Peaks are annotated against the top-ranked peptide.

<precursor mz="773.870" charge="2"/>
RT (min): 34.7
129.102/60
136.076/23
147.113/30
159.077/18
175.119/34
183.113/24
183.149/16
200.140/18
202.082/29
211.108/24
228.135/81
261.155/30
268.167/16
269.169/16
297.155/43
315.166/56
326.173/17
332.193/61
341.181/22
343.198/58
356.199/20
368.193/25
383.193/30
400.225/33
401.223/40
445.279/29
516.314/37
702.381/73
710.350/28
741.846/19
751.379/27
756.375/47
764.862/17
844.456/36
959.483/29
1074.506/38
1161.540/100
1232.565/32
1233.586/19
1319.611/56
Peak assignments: {"147.113": "y1 +K", "261.155": "y2 +N", "332.193": "y3 +A", "445.279": "y4 +I", "516.314": "y5 +A", "702.381": "y7 +GQ[Deamidated]", "844.456": "y9 +AA", "959.483": "y10 +D", "1074.506": "y11 +D", "1161.540": "y12 +S", "1232.565": "y13 +A", "1319.611": "y14 +S", "228.135": "b2 +IN", "315.166": "b3 +S", "129.102": "y1-18", "211.108": "b2-17", "297.155": "b3-18", "368.193": "b4-18", "200.140": "a2", "764.862": "precursor-18^2", "159.077": "internal SA", "202.082": "internal NS"}
Possible identities:
1. INSASDDAAGQ[Deamidated]AIANK	98%
Modifications: deamidation on Q11 | Elemental formula: C62H103N19O27 | Monoisotopic mass: 1545.7271 Da | Matched intensity: 65% | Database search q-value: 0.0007 | Neutral mass: 1545.725 Da

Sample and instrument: The sample was digested using trypsin. The spectra come from Q Exactive HF-X, and fragmentation was by HCD.